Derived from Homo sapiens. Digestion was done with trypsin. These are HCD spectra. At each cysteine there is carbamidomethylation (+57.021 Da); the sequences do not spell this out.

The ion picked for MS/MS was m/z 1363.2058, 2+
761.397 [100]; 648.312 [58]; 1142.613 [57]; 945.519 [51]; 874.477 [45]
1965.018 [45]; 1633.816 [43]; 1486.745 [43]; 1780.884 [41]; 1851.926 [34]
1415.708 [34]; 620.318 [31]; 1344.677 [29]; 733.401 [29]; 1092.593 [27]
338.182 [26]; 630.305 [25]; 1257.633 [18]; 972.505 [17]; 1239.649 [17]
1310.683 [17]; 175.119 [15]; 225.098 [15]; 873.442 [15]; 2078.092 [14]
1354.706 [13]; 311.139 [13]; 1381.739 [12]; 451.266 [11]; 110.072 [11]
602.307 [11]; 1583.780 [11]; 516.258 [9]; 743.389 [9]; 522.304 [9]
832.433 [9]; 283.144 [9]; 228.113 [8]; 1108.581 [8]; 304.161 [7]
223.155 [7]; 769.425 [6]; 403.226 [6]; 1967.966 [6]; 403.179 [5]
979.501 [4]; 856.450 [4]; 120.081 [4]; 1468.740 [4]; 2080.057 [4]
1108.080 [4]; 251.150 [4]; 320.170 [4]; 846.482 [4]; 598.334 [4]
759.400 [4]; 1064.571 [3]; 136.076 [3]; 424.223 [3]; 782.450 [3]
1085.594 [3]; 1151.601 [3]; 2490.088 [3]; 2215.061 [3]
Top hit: YFISHILAFFAASDGIVNENLVER
Conf.: 0.99
PTMs: none
Elemental formula: C127H189N31O36
Explained intensity: 91%
Cleavages seen: 20 of 23
Order not shown by the fragments: Y1-F2, E19-L21
Peak assignments:
110.07,imm. H
120.08,imm. F
136.08,imm. Y
175.12,y(1)
223.16,internal HI-CO
225.10,internal SH
251.15,internal HI
283.14,a(2)
304.16,y(2)
311.14,b(2)
320.17,internal ISH-H2O
338.18,internal ISH
403.23,y(3)
424.22,b(3)
451.27,internal ISHI
620.32,a(5)
630.31,b(5)-H2O
648.31,b(5)
733.40,a(6)
743.39,b(6)-H2O
759.40,y(6)
761.40,b(6)
846.48,a(7)
873.44,y(7)
874.48,b(7)
945.52,b(8)
972.51,y(8)
1085.59,y(9)
1092.59,b(9)
1108.08,y(20)^2
1108.58,y(20)^2 isotope
1142.61,y(10)
1151.60,y(21)^2
1239.65,b(10)
1257.63,y(11)
1310.68,b(11)
1344.68,y(12)
1354.71,p-NH3^2
1381.74,b(12)
1415.71,y(13)
1486.75,y(14)
1583.78,b(14)
1633.82,y(15)
1780.88,y(16)
1851.93,y(17)
1965.02,y(18)
2078.09,y(19)